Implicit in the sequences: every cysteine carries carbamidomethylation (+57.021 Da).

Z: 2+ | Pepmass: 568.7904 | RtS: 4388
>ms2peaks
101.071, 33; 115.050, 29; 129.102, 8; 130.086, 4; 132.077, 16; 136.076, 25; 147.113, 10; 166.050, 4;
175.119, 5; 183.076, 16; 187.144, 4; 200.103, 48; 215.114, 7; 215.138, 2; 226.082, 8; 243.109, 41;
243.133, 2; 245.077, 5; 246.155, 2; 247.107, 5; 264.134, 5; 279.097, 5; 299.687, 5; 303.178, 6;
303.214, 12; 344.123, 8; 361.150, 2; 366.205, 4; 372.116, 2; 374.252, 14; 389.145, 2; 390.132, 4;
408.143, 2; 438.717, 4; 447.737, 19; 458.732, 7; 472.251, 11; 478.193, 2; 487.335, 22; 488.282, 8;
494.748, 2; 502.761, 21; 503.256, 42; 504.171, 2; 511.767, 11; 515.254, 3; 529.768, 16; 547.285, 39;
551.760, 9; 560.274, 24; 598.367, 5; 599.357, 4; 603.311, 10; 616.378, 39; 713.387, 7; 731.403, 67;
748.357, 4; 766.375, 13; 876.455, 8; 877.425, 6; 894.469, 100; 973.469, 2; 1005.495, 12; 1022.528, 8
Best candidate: [+43.0058]-AQYDELARK
Chance of being right: 99%
Lower-ranked matches: none in contention
Modifications: carbamylation on the N-terminus
Molecular formula: C48H77N15O17
Theoretical neutral mass: 1135.5622 Da
Mass error: +3.6 ppm
Share of listed intensity explained: 70%
Species: Homo sapiens
Precursor neutral mass: 1135.566 Da
Stretches of unproven order: none
Fragment ions:
* 894.47 = y7
* 731.40 = y6
* 503.26 = y8-NH3++
* 243.11 = b2
* 616.38 = y5
* 101.07 = imm(Q)
* 115.05 = b1
* 136.08 = imm(Y)
* 560.27 = prec-NH3++
* 487.34 = y4
* 502.76 = y8-H2O++
* 447.74 = y7++
* 374.25 = y3
* 303.21 = y2
* 1005.50 = y8-NH3
* 511.77 = y8++
* 147.11 = y1
* 129.10 = y1-H2O
* 1022.53 = y8
* 226.08 = b2-NH3
* 876.46 = y7-H2O
* 215.11 = a2
* 713.39 = y6-H2O
* 279.10 = YD internal
* 598.37 = y5-H2O
* 245.08 = DE internal
* 299.69 = y5-H2O++
* 130.09 = y1-NH3
* 390.13 = YDE-H2O internal
* 366.21 = y6++
* 599.36 = y5-NH3
* 504.17 = b4-NH3
* 389.15 = b3-NH3
* 408.14 = YDE internal
* 215.14 = EL-CO internal
* 243.13 = EL internal

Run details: The sample material stems from Homo sapiens. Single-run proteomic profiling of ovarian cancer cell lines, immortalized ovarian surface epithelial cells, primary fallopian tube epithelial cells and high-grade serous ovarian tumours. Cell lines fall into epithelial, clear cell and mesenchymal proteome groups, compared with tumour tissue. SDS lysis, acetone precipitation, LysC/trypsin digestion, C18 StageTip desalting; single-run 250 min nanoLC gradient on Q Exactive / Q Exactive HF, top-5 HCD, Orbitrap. Experimental condition: material: cell line; strain: KURAMOCHI. Digestion of the proteins employed trypsin. These are HCD spectra.